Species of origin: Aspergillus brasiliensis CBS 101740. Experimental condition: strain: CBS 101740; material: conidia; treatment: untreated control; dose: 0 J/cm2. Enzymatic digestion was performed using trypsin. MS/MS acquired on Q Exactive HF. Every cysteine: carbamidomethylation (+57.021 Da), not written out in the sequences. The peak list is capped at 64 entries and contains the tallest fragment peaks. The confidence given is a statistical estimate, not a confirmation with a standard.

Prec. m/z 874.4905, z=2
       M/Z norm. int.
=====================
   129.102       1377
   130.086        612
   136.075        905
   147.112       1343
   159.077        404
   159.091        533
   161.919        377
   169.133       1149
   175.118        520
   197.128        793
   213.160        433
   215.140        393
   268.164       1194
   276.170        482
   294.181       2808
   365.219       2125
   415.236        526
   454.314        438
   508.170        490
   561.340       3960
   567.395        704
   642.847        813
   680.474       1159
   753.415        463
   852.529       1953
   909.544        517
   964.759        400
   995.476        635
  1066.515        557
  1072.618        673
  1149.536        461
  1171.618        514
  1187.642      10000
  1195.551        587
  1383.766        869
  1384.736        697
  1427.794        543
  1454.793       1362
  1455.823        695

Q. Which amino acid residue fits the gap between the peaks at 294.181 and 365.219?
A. With a residue mass of 71.037, alanine (A) matches the gap of 71.038.

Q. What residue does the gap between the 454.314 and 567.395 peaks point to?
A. The separation is 113.081, consistent with leucine or isoleucine (L/I) at residue mass 113.084.

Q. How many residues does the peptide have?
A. Residues: 16.

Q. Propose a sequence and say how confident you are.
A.
1. RIAIIIGDGYDPVAFK | 0.99

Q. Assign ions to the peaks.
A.
ion	m/z
b11	1187.642
y5	561.340
y2	294.181
y3	365.219
b8	852.529
y1-H2O	129.102
b14	1454.793
y1	147.112
internal PVA	268.164
b6	680.474
internal PV-CO	169.133
imm Y	136.075
b13	1383.766
b12++	642.847
internal PV	197.128
b5	567.395
b10	1072.618
y1-NH3	130.086
internal PVAF	415.236
b9	909.544
y2-H2O	276.170
b4	454.314

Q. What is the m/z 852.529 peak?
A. You are looking at b8 at m/z 852.529, which corresponds to the first 8 residues (RIAIIIGD), charge 1+.